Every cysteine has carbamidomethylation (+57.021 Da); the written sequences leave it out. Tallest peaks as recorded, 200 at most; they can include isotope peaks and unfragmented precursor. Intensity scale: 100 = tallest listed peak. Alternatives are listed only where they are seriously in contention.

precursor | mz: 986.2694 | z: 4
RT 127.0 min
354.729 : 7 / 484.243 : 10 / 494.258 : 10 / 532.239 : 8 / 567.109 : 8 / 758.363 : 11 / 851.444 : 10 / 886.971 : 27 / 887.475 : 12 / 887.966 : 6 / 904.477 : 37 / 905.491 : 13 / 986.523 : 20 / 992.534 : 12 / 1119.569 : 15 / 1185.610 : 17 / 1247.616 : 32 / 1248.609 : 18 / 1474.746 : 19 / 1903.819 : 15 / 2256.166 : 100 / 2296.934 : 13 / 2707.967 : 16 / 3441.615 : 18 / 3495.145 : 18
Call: SLVSDDKKDTGTIEIVAPLSGEIVNIEDVPDVVFAEK
Assignment confidence: 0.60
Close rivals: none
What each peak is:
| m/z | ion |
|---|---|
| 494.26 | y4 |
| 904.48 | y8 |
| 1474.75 | y13 |
| 1247.62 | b12 |
| 851.44 | b16(2+) |
| 886.97 | b17(2+) |
| 2256.17 | b22 |
| 484.24 | b5-18 |
| 1119.57 | b22-18(2+) |
| 887.48 | b17(2+) iso1 |
| 1248.61 | b12 iso1 |

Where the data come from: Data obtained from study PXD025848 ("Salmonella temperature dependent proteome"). Sample species: Salmonella enterica subsp. enterica serovar Typhimurium str. 14028S. Conditions of this sample: strain: 14028s (NCTC 12023); genotype: wild type; material: whole cell lysate; treatment: growth temperature 20 °C; medium: LB medium. Cleaved with trypsin. Data were collected on Q Exactive.